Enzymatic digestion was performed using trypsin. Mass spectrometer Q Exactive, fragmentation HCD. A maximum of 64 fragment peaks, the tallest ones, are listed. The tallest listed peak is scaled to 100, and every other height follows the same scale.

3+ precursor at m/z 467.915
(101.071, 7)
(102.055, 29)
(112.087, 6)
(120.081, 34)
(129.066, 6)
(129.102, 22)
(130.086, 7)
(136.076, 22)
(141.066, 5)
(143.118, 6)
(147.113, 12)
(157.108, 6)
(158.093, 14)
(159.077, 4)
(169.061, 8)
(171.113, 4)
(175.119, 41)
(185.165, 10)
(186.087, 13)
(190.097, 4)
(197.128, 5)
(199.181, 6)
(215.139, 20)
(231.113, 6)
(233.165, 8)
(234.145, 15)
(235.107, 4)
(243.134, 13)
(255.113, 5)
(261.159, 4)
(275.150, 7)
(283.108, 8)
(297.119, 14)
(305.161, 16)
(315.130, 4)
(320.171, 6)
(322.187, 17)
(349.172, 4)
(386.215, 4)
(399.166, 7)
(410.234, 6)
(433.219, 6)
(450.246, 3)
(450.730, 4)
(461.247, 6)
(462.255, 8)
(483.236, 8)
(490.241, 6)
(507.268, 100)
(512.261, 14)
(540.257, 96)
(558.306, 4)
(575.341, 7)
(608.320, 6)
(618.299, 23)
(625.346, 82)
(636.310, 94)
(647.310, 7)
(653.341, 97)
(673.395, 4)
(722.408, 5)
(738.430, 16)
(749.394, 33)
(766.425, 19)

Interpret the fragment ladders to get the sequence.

Taking the precursor at m/z 467.915 with its charge of 3+, we get a neutral mass of 1400.723 Da.

y series | from C-terminus | start H2O + H+ (19.018):
y1 175.119: +156.101 = R
y2 322.187: +147.068 = F
y3 450.246: +128.059 = Q
y4 507.268: +57.022 = G
y5 636.310: +129.042 = E
y6 749.394: +113.084 = L/I
Intact peptide (MH+) less the final y ion: 652.34 = an unread stretch

Starting from a proton (1.007), the b series reads from the N-terminus:
b2 320.171: +319.164 = tentatively R + Y, order unknown
b3 483.236: +163.065 = Y
b4 540.257: +57.021 = G
b5 653.341: +113.084 = L/I
b6 766.425: +113.084 = L/I

Putting the steps together: [319.164 Da]YGLLEGQFR. This is not a full sequence. L = Leu or Ile.

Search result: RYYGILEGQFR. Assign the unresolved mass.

RY accounts for the 319.164 gap (calc. 319.164).
Its calculated mass is 1400.720 Da, and the precursor gives 1400.723.

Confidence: 99%
Peak annotations:
507.27	y(4)
653.34	b(5)
540.26	b(4)
636.31	y(5)
625.35	a(5)
175.12	y(1)
120.08	imm. F
749.39	y(6)
102.06	imm. E
618.30	y(5)-H2O
136.08	imm. Y
215.14	internal-LE-CO
766.43	b(6)
322.19	y(2)
738.43	a(6)
305.16	y(2)-NH3
297.12	internal-EGQ-H2O
158.09	y(1)-NH3
512.26	a(4)
243.13	internal-LE
186.09	internal-GQ
483.24	b(3)
101.07	imm. Q
433.22	y(3)-NH3
157.11	y(1)-H2O
490.24	y(4)-NH3
320.17	b(2)
143.12	internal-GI-CO
112.09	imm. R-NH3
315.13	internal-EGQ
171.11	internal-GI
450.25	y(3)
Likely co-fragmented peptide: NPFILDSK (2+), giving y(1) 147.11, y(2) 234.15, y(3) 349.17, y(4) 462.26, y(5) 575.34, y(6) 722.41